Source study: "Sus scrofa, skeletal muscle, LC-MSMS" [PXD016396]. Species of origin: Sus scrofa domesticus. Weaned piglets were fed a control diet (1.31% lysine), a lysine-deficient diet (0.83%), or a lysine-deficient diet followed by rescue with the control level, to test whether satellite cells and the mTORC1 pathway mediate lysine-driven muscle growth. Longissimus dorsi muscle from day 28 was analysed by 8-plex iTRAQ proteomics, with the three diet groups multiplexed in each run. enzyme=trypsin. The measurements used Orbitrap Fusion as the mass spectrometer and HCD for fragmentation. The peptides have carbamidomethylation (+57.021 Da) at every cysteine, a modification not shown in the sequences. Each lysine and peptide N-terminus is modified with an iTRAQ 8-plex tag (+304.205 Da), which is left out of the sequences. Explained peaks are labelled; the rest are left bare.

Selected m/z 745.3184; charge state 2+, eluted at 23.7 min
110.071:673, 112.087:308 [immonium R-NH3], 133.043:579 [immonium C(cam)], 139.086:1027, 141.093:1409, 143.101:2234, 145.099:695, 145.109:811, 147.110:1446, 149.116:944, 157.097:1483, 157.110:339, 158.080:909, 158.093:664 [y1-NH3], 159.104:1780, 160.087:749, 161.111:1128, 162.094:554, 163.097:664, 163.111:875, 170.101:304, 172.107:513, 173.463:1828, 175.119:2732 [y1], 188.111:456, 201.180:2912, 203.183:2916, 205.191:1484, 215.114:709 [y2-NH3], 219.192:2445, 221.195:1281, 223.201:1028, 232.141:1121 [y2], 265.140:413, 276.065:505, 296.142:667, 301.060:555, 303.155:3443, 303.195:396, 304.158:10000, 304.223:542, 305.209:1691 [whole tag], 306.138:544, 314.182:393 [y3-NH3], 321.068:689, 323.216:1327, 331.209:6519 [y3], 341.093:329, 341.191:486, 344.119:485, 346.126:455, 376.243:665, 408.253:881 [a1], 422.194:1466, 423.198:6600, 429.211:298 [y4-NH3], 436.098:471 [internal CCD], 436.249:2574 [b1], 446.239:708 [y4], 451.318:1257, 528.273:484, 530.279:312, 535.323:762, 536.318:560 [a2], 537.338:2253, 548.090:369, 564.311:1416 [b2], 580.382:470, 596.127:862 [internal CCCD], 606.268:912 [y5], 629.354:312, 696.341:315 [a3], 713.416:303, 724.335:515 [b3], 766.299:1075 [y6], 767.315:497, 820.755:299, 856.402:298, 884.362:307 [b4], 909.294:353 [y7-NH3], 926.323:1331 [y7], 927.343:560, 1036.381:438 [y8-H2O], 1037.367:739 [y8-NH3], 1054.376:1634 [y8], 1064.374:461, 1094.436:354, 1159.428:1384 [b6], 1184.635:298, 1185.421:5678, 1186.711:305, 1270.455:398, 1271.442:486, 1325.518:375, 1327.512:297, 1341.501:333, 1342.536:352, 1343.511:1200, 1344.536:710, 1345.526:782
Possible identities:
  MQCCCDVGR (high)
Modifications: only the fixed ones | Theoretical neutral mass: 1488.6249 Da | Matched intensity: 28% | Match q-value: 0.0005 | Residues the ladder does not order: none